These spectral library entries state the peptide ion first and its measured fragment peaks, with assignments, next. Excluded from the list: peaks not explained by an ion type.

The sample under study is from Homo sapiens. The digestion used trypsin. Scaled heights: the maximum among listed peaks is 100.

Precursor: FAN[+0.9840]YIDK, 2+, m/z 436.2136
120.081 100 immonium F
129.102 4 y1-18
130.087 4 y1-17
136.076 4 immonium Y
147.113 6 y1
191.118 21 a2
219.113 5 b2
244.128 2 y2-18
251.102 7 N[+0.9840]Y-28 internal
262.140 18 y2
279.098 6 N[+0.9840]Y internal
350.135 4 AN[+0.9840]Y internal
375.223 10 y3
392.179 2 N[+0.9840]YI internal
507.207 2 N[+0.9840]YID internal
538.287 10 y4
636.289 2 y5-17
653.314 21 y5
706.338 1 y6-18
724.351 20 y6
Confidence in the match: high, 99%

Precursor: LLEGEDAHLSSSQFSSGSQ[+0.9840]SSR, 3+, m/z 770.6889
120.081 36 immonium F
175.118 11 y1
199.181 100 a2
227.175 40 b2
243.135 7 LE internal
262.152 4 y2
349.182 9 y3
356.219 6 b3
565.260 10 y5
622.278 41 y6
709.311 54 y7
778.340 8 y8-18
796.342 80 y8
827.386 7 y16(2+)
865.404 12 b8
925.414 5 y9-18
943.414 62 y9
1033.448 22 y20-18(2+)
1071.478 7 y10
1141.486 12 y11-17
1158.503 15 y11
1221.573 4 b12-18
1245.546 26 y12
1315.552 6 y13-17
1332.566 44 y13
1367.639 16 b13
1445.650 23 y14
1564.705 8 y15-18
1582.715 22 y15
1936.820 10 y19-18
1954.839 52 y19
2065.861 30 y20-18
2083.887 83 y20
2196.960 25 y21
Confidence in the match: fairly high, 95%

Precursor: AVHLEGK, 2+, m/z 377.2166
129.103 31 y1-18
130.086 11 y1-17
143.118 48 a2
147.113 11 y1
171.114 7 b2
204.135 22 y2
304.161 71 b6(2+)
308.172 18 b3
315.167 7 y3-18
333.178 10 y3
362.184 6 HLE-18 internal
380.192 6 HLE internal
437.215 4 HLEG internal
446.262 21 y4
565.312 5 y5-18
566.296 11 y5-17
583.320 100 y5
682.386 7 y6
Confidence in the match: high, 99%